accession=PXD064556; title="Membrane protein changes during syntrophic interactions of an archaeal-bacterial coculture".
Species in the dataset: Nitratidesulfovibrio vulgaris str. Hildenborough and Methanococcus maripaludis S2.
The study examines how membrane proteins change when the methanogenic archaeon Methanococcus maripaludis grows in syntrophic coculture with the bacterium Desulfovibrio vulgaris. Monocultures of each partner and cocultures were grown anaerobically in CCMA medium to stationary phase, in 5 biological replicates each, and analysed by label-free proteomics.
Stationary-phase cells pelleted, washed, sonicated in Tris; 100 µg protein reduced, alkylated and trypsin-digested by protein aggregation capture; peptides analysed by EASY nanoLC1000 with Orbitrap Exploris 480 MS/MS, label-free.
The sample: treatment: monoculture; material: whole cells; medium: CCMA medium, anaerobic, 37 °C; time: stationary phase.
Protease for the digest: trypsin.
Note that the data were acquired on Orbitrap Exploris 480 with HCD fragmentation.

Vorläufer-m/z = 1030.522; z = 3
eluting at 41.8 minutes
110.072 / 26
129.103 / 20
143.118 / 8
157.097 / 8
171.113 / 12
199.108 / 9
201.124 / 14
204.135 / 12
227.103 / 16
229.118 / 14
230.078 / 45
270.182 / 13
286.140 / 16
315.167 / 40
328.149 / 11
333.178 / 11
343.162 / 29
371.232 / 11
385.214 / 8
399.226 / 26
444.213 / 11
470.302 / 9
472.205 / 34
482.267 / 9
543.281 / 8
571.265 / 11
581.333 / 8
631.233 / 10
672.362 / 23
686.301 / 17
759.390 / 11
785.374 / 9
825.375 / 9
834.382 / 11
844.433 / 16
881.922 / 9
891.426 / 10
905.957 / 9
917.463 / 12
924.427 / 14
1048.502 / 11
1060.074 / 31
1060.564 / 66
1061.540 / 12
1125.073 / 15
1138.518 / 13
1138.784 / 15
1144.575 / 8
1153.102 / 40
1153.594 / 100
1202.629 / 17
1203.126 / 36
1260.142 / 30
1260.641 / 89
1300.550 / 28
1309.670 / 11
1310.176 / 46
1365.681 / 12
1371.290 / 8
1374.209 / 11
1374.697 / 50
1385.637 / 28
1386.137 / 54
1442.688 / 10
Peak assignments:
m/z 204.135: y2
m/z 333.178: y3
m/z 672.362: y6
m/z 759.390: y7
m/z 917.463: y9
m/z 1048.502: y10
m/z 1153.102: y21++
m/z 1202.629: y22++
m/z 1260.142: y23++
m/z 1309.670: y24++
m/z 1374.209: y25++
m/z 230.078: b3
m/z 343.162: b4
m/z 472.205: b5
m/z 686.301: b7
m/z 785.374: b8
m/z 129.103: y1-H2O
m/z 315.167: y3-H2O
m/z 1365.681: y25-NH3++
m/z 905.957: b17-NH3++
m/z 444.213: a5
m/z 286.140: int VGE
m/z 399.226: int GIEV
m/z 1153.594: y21++ isotope
m/z 1203.126: y22++ isotope
Hits:
1. DGGIEVDVGEPIVVYRETIMGTSPEIEGK, probability 90%
Modifications: none
Share of listed intensity explained: 44%
Bonds covered: 12 of 28
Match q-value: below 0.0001
Measured neutral mass: 3088.544 Da
Order not fixed by the main ion series: D1-G3, G9-I19, G21-T22, P24-I26, G28-K29